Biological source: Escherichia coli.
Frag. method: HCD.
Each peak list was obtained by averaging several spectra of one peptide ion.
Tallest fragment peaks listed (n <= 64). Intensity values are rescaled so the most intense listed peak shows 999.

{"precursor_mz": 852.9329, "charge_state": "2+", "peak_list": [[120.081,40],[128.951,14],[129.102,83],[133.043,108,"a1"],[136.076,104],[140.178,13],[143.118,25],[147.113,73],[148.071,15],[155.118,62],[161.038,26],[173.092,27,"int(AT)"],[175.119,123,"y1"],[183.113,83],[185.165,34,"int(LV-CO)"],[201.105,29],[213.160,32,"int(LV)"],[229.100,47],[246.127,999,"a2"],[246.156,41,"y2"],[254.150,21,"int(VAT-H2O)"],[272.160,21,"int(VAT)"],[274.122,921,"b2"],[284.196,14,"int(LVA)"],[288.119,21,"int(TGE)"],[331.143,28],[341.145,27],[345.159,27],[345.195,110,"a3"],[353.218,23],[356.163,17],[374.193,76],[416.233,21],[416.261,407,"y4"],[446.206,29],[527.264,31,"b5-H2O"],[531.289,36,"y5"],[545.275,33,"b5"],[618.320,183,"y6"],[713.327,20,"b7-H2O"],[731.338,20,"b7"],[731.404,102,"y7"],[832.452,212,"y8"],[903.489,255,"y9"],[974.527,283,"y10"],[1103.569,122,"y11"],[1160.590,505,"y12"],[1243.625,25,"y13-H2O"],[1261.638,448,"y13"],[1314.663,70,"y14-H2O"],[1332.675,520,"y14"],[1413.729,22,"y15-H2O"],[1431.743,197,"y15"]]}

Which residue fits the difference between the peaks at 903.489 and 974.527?
Gap 71.038: alanine (A), residue mass 71.037.

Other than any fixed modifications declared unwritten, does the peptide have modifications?
Yes, the peptide has carbamidomethylation on C1.

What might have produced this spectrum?
C[Carbamidomethyl]LVATGEAATISDGLAR
Match probability: 99%
Could also be: none

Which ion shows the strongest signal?
That's a2 at m/z 246.127, in other words the first 2 residues (CL), charge 1+, minus CO.

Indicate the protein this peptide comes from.
Uncharacterized protein YbiB (ybiB, P30177), residues 299 to 315.

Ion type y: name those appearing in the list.
y1, y2, y4, y5, y6, y7, y8, y9, y10, y11, y12, y13, y14 and y15.

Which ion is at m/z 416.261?
The signal at m/z 416.261 is annotated y4: the last 4 residues (GLAR), charge 1+.